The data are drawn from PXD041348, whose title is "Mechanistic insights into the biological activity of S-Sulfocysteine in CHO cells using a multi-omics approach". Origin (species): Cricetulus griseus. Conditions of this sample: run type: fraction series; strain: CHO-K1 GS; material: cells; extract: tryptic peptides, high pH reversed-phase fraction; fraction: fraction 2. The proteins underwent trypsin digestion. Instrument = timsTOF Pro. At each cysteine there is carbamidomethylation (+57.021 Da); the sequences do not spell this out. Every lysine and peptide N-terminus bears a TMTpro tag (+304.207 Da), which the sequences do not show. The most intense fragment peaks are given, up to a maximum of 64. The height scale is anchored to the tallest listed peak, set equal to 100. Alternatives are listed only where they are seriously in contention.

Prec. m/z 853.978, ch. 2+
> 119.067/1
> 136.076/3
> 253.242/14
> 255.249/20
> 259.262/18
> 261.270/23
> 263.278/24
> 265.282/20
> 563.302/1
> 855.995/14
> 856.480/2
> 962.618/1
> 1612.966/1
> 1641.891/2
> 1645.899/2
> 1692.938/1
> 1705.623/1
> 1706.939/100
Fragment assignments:
mz,ion
1706.94,precursor
136.08,imm Y
Best hit: YTEQITSEK - low, 60%